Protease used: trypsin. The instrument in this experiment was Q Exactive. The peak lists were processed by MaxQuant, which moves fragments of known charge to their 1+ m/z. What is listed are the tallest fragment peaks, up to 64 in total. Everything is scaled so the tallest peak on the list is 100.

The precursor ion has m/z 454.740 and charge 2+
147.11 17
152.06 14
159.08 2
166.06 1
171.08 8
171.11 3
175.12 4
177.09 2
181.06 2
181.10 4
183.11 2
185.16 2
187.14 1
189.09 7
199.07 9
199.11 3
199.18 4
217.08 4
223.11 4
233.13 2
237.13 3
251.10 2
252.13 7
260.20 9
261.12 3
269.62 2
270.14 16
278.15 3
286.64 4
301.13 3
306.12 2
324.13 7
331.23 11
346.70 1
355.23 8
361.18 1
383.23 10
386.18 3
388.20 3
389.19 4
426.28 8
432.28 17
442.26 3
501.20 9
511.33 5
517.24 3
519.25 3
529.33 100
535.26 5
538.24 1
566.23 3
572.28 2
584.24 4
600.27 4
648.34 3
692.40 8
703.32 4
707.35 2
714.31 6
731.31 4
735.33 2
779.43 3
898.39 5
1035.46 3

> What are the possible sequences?
ESYPTALK
Confidence: 0.99

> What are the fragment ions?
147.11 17 y1
152.06 14 ?
159.08 2 ?
166.06 1 ?
171.08 8 ?
171.11 3 int(PT-CO)
175.12 4 ?
177.09 2 ?
181.06 2 ?
181.10 4 int(PT-H2O)
183.11 2 ?
185.16 2 ?
187.14 1 ?
189.09 7 a2
199.07 9 b2-H2O
199.11 3 int(PT)
199.18 4 ?
217.08 4 b2
223.11 4 int(SY-CO)
233.13 2 int(YP-CO)
237.13 3 ?
251.10 2 int(SY)
252.13 7 int(PTA-H2O)
260.20 9 y2
261.12 3 int(YP)
269.62 2 ?
270.14 16 int(PTA)
278.15 3 ?
286.64 4 ?
301.13 3 ?
306.12 2 ?
324.13 7 ?
331.23 11 y3
346.70 1 y6++
355.23 8 ?
361.18 1 ?
383.23 10 int(PTAL)
386.18 3 ?
388.20 3 ?
389.19 4 ?
426.28 8 ?
432.28 17 y4
442.26 3 ?
501.20 9 ?
511.33 5 y5-H2O
517.24 3 ?
519.25 3 ?
529.33 100 y5
535.26 5 ?
538.24 1 ?
566.23 3 ?
572.28 2 ?
584.24 4 ?
600.27 4 ?
648.34 3 ?
692.40 8 y6
703.32 4 ?
707.35 2 ?
714.31 6 ?
731.31 4 ?
735.33 2 ?
779.43 3 y7
898.39 5 ?
1035.46 3 ?

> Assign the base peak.
m/z 529.33 corresponds to y5, i.e. the last 5 residues (PTALK), charge 1+.

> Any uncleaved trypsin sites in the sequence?
There are none.

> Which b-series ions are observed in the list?
b2.